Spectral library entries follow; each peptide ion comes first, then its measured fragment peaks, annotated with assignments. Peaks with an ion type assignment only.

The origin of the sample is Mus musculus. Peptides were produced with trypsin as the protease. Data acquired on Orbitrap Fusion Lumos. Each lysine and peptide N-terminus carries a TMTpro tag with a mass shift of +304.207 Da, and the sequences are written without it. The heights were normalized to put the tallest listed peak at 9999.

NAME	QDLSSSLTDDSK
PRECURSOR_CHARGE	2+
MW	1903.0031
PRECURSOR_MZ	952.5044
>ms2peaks
305.214 [6369] [whole tag]
433.273 [3237] [b1]
451.319 [4782] [y1]
538.352 [8314] [y2]
548.300 [9999] [b2]
633.389 [1893] [a3]
653.379 [4881] [y3]
661.385 [4105] [b3]
748.414 [2416] [b4]
768.406 [2533] [y4]
835.443 [2310] [b5]
869.452 [3381] [y5]
904.468 [2699] [b6-18]
922.481 [2105] [b6]
982.539 [1892] [y6]
1017.554 [2145] [b7-18]
1035.563 [2066] [b7]
1069.570 [2121] [y7]
1156.610 [1960] [y8]
1243.632 [3063] [y9]
1251.635 [2869] [b9]
1356.723 [1854] [y10]
1366.664 [3862] [b10]
1471.730 [1854] [y11]
Probability correct: 99%

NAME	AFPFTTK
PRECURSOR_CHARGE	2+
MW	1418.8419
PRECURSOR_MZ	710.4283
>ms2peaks
217.133 [491] [int(FP-28)]
245.128 [478] [int(FP)]
305.214 [2191] [whole tag]
348.256 [2221] [a1]
376.251 [9999] [b1]
451.320 [2888] [y1]
495.325 [2558] [a2]
523.320 [8427] [b2]
552.367 [2566] [y2]
653.415 [3303] [y3]
739.445 [810] [a4]
767.440 [1567] [b4]
800.483 [1100] [y4]
868.489 [1045] [b5]
879.525 [643] [y5-18]
897.535 [9350] [y5]
969.535 [602] [b6]
1044.603 [2807] [y6]
Probability correct: 99%

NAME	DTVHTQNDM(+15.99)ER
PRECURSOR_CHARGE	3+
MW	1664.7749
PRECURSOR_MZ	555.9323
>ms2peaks
110.071 [9296] [H immonium]
175.118 [2418] [y1]
239.114 [752] [int(HT)]
387.199 [2054] [y3-64]
429.736 [1125] [b5^2]
446.184 [607] [y7-18^2]
451.197 [794] [y3]
521.289 [4875] [b2]
592.362 [2837] [a3]
602.346 [659] [b3-18]
608.301 [969] [b8^2]
616.268 [1942] [y5-64]
620.357 [9999] [b3]
680.266 [995] [y5]
744.326 [2702] [y6-64]
757.416 [2435] [b4]
808.325 [1772] [y6]
845.374 [6899] [y7-64]
909.374 [1847] [y7]
982.434 [2715] [y8-64]
1028.422 [891] [y8-18]
1046.430 [1188] [y8]
Probability correct: 99%

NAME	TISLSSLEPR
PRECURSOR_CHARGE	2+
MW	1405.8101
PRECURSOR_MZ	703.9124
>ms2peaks
175.118 [3188] [y1]
255.145 [2416] [y2-17]
272.171 [9999] [y2]
305.214 [3313] [whole tag]
406.262 [2479] [b1]
606.382 [1020] [b3]
694.916 [947] [p-18^2]
888.477 [798] [y8]
893.533 [1095] [b6]
1135.649 [2190] [b8]
Probability correct: 99%

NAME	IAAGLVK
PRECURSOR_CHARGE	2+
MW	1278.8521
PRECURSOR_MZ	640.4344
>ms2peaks
305.214 [6556] [whole tag]
390.304 [4786] [a1]
418.299 [9999] [b1]
451.320 [8649] [y1]
489.336 [5067] [b2]
550.388 [3262] [y2]
560.373 [3280] [b3]
617.395 [2736] [b4]
720.494 [2946] [y4]
730.479 [4225] [b5]
791.532 [2557] [y5]
829.547 [3290] [b6]
862.567 [5213] [y6]
Probability correct: 98%